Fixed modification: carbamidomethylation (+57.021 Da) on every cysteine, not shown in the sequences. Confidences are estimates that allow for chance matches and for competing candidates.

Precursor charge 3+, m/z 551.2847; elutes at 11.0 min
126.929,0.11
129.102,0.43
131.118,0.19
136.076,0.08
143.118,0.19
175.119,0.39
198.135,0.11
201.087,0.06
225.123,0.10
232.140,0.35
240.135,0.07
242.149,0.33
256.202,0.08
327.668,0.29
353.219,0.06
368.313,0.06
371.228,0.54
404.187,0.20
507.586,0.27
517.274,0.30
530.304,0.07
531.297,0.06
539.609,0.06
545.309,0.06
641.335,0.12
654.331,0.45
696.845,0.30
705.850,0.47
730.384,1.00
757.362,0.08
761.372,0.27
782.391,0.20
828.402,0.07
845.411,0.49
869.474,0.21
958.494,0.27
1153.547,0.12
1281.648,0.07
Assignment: LQEKEELQHLNDR
Match confidence: tentative
Lower-ranked matches: IQEKEELQHLNDR, tentative
Precursor neutral mass: 1650.832 Da
Fragment annotation (top candidate): y11 2+ at 705.85; y5 at 654.33; y1 at 175.12; b2 at 242.15; y4 at 517.27; y11-H2O 2+ at 696.85; y5 2+ at 327.67; y12-NH3 2+ at 761.37; y6 at 782.39; y3 at 404.19; y9 at 1153.55; y10 2+ at 641.34; b2-NH3 at 225.12; b6 at 757.36; y10 at 1281.65

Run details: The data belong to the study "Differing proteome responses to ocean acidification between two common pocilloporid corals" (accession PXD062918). Species: Stylophora pistillata. Experimental condition: material: whole body tissue; treatment: seawater pCO2 ~940 ppm; time: 62 days; medium: seawater at 28 C; method: Q Exactive HF, label-free. Digestion was done with trypsin. Fragmented by HCD.